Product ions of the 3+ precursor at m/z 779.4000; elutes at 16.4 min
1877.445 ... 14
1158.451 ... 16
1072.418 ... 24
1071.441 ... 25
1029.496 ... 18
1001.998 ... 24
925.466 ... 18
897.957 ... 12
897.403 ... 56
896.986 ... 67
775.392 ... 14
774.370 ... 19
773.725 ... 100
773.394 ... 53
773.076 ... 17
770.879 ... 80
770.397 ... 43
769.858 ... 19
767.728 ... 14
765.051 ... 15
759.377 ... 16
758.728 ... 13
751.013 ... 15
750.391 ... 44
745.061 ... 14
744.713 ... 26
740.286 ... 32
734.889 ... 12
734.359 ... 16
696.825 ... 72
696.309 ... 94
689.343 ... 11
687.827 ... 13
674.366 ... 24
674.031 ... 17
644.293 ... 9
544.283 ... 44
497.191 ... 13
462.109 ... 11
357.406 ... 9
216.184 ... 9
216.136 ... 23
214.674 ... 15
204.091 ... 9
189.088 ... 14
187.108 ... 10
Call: ATASRGASQAGAPQGRVPEARPNS - fairly confident, 90%
Modified residues: none | Molecular formula: C94H158N36O34 | Backbone bonds with an ion: 6 of 23 | Species: Homo sapiens | Precursor neutral mass: 2335.178 Da | Order not shown by the fragments: A1-R5, A7-A12, P13-R16, P18-E19, A20-S24
Peak identities:
m/z 773.725: precursor-NH3+++
m/z 896.986: b19++
m/z 773.394: precursor-H2O+++
m/z 544.283: b6
m/z 770.397: y7
m/z 1001.998: b21-NH3++
m/z 216.136: a3
m/z 925.466: y19++
m/z 1029.496: b12
m/z 734.359: b16++
m/z 775.392: b17-NH3++

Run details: Source species: Homo sapiens. The sample: material: blood serum; clinical group: healthy; extract: endogenous peptides (below 10 kDa ultrafiltrate, C18 desalted). Enzyme: none (no digestion step). Instrument: Q Exactive HF.